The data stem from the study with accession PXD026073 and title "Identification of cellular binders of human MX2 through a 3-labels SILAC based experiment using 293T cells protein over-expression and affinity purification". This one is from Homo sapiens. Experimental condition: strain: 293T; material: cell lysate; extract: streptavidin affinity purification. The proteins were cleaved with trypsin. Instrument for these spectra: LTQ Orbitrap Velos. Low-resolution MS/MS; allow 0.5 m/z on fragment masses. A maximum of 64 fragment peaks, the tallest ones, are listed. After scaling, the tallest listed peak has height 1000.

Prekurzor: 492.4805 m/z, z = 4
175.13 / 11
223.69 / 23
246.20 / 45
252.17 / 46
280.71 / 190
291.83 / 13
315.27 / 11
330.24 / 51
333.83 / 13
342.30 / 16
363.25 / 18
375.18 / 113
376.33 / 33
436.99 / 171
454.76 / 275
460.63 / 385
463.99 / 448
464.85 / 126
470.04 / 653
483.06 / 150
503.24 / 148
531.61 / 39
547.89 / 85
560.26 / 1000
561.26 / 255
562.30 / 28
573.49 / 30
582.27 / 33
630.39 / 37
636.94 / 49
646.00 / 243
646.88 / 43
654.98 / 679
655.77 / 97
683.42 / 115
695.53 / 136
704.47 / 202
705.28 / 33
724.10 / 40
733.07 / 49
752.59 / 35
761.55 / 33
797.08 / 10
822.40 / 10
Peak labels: y3 +SLR 375.18 | y4 +Q 503.24 | y4++ 252.17 | y12++ 704.47 | b4 560.26 | b4++ 280.71 | b12++ 733.07 | y12-H2O++ 695.53 | y3 iso1 376.33 | b4 iso1 561.26
Peptide matches: {"WDEEFEIELEGSQSLR": "90%"}
Precursor mass error: -1.4 ppm
Share of listed intensity explained: 35%
Species: Homo sapiens
Stretches of unproven order: W1-E4, F5-S12, S14-R16